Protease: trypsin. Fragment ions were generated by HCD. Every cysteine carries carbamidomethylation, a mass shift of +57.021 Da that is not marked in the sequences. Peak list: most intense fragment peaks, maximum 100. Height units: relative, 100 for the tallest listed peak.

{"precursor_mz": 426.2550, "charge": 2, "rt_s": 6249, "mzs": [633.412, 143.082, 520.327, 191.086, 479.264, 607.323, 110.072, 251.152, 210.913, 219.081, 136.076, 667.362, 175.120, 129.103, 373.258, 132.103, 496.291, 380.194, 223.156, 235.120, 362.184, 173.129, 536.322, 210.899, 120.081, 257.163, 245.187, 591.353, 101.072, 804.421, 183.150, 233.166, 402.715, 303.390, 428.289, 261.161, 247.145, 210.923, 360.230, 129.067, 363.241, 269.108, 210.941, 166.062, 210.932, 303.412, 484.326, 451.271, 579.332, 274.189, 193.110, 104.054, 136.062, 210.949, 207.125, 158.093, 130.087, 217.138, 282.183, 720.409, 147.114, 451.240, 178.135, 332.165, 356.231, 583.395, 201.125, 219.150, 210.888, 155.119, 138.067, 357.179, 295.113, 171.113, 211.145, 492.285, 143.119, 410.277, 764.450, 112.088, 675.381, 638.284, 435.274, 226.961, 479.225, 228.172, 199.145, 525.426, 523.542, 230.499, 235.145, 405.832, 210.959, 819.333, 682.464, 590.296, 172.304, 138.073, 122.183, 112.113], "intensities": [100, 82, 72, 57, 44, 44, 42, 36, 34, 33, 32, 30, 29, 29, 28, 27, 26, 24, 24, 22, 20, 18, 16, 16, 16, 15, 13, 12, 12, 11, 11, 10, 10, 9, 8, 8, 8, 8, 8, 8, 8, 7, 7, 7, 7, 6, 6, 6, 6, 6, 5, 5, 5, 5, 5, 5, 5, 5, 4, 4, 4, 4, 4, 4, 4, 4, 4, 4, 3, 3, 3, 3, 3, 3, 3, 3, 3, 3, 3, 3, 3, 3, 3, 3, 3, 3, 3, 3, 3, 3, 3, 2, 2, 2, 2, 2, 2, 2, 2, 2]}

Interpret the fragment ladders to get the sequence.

Precursor record: m/z 426.2550 | charge 2+ | neutral mass 850.495 Da.

b series, reading in from the N-terminus, initial value a proton (1.007):
b2 251.152: +250.145 = possibly H + L/I (order not shown)
b3 380.194: +129.042 = E
b4 479.264: +99.070 = V
b5 607.323: +128.059 = Q
b6 720.409: +113.086 = L/I
From the last b ion to the whole peptide (MH+ - H2O): 113.08 = L/I

What the steps support is <250.145>EVQLL; they leave the rest open. Leu and Ile weigh the same, so both are written L.

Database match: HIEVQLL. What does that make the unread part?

250.145 Da is HI, whose residues add up to 250.143.
Whole peptide: calculated 850.491 Da, measured 850.495.

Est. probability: 85%
Peak labels: 132.10 [y1] | 245.19 [y2] | 251.15 [b2] | 380.19 [b3] | 479.26 [b4] | 607.32 [b5] | 720.41 [b6] | 362.18 [b3-H2O] | 590.30 [b5-NH3] | 223.16 [a2] | 451.27 [a4] | 357.18 [int. EVQ] | 101.07 [imm. Q] | 110.07 [imm. H]